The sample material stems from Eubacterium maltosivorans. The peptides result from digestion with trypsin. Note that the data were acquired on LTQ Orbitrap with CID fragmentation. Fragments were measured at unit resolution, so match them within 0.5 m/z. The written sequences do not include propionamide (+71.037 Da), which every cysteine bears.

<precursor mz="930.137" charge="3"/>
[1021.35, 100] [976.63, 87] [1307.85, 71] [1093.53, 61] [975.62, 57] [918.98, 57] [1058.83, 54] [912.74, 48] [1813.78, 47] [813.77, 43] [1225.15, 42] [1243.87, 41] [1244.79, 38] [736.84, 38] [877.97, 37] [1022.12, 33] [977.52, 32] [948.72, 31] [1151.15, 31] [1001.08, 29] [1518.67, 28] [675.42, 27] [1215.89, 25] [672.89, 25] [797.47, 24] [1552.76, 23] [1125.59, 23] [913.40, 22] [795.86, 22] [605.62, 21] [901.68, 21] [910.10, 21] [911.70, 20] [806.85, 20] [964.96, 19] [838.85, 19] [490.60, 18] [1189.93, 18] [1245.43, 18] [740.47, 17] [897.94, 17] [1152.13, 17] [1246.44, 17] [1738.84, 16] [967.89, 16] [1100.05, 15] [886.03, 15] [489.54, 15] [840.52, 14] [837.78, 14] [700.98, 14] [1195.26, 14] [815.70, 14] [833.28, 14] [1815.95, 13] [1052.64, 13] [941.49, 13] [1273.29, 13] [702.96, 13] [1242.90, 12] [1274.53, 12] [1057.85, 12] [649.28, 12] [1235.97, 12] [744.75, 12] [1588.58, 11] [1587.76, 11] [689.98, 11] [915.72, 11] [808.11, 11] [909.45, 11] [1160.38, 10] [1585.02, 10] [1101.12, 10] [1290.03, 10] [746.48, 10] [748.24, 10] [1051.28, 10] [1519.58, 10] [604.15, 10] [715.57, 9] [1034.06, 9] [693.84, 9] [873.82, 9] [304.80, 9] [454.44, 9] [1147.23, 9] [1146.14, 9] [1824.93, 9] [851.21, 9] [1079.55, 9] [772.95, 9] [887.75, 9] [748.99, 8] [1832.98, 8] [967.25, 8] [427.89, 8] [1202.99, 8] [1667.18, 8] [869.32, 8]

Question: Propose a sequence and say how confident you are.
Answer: {"VAGIEYDPNRSSNIALIHYADGEKR": "99%"}

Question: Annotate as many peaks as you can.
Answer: 675.42 y6, 748.24 b7, 837.78 y15^2, 851.21 b16^2, 873.82 y23^3, 915.72 y16^2, 941.49 b9-H2O, 967.25 b18-H2O^2, 975.62 y8, 1021.35 y18^2, 1057.85 b19^2, 1093.53 b20^2, 1160.38 y20^2, 1243.87 b23^2, 1307.85 b24^2, 1587.76 b15, 1588.58 b15 M+1, 1813.78 b17